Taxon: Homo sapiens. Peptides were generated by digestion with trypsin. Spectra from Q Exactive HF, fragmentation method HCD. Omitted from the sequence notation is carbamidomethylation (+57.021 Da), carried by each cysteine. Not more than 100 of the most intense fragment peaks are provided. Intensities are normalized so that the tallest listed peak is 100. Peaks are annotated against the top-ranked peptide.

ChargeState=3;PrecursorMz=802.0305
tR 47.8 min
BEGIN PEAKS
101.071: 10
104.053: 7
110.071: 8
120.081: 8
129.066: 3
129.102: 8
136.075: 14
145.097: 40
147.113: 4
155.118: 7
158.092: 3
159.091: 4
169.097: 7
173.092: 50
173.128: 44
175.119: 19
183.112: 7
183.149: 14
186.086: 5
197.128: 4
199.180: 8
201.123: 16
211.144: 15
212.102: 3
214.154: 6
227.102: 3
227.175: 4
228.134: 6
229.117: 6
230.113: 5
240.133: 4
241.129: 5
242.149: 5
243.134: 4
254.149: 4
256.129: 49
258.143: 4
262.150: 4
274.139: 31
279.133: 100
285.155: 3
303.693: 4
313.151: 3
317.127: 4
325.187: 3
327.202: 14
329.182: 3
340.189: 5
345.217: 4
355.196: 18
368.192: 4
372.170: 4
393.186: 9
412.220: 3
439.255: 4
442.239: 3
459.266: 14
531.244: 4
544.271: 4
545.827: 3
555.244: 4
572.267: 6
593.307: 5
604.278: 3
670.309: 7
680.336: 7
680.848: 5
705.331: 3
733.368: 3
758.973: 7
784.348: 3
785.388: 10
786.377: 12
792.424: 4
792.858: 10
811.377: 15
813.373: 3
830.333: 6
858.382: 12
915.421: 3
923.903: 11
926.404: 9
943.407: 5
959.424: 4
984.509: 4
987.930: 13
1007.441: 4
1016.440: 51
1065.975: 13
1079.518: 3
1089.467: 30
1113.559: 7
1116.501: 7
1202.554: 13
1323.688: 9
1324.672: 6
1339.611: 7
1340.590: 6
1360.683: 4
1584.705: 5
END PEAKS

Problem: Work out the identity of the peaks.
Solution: y1 +R at 175.119 | y2 +S at 262.150 | y3 +M at 393.186 | y5 +TV at 593.307 | y6 +S at 680.336 | y7 +M at 811.377 | y8 +D at 926.404 | y9 +Y at 1089.467 | y10 +I at 1202.554 | y11 +H at 1339.611 | y11^2 at 670.309 | y14 +GST at 1584.705 | y14^2 at 792.858 | y15^2 +M at 858.382 | y16^2 +M at 923.903 | y17^2 +A at 959.424 | y18^2 +G at 987.930 | y19^2 +G at 1016.440 | y20^2 +V at 1065.975 | y21^2 +T at 1116.501 | b2 +TA at 173.092 | b3 +T at 274.139 | y1-17 at 158.092 | y14-17^2 at 784.348 | y19-18^2 at 1007.441 | b3-18 at 256.129 | b4-18 at 355.196 | b5-18 at 412.220 | a2 at 145.097 | int(GA-28) at 101.071 | int(GA) at 129.066 | int(TV-28) at 173.128 | int(TV-18) at 183.112 | int(GGA) at 186.086 | int(TV) at 201.123 | int(TVG-18) at 240.133 | int(TVG) at 258.143 | int(VGGA) at 285.155 | int(GGAM) at 317.127 | int(ATVG) at 329.182 | immonium M at 104.053 | immonium H at 110.071 | immonium Y at 136.075

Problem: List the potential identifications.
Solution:
#1 TATVGGAMMGSTHIYDMSTVMSR, 99%

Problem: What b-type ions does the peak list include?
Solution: b2 and b3.

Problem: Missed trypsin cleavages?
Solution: None were missed.

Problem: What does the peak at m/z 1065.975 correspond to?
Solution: m/z 1065.975 is labelled y20^2, which refers to the last 20 residues (VGGAMMGSTHIYDMSTVMSR), charge 2+.